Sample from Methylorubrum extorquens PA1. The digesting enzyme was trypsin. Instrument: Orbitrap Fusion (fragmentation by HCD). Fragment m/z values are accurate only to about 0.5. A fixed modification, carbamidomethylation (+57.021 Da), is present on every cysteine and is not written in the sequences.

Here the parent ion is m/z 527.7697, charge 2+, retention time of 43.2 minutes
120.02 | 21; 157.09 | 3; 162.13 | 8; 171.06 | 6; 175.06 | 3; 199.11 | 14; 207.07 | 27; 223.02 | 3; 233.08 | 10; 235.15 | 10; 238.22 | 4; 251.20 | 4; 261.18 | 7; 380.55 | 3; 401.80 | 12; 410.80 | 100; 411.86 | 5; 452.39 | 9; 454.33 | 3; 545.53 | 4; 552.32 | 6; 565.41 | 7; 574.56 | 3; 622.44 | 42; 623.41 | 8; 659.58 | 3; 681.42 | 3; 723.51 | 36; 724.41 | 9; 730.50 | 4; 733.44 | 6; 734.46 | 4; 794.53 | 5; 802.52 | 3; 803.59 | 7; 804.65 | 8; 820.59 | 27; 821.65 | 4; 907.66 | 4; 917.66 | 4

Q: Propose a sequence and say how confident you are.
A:
#1 FSPTGINYR (99%)

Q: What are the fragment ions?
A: 410.80 [y7²⁺]; 622.44 [y5]; 723.51 [y6]; 820.59 [y7]; 401.80 [y7-H2O²⁺]; 235.15 [b2]; 452.39 [y3]; 724.41 [y6+i]; 623.41 [y5+i]; 565.41 [y4]; 803.59 [y7-NH3]; 821.65 [y7+i]; 907.66 [y8]; 454.33 [y8²⁺]; 802.52 [y7-H2O]

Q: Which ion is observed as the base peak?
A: The peak at m/z 410.80 is assigned to y7²⁺, which represents the last 7 residues (PTGINYR), charge 2+.

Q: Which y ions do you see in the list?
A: y3, y4, y5, y6, y7 and y8.

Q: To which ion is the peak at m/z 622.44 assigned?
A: m/z 622.44 represents y5, namely the last 5 residues (GINYR), charge 1+.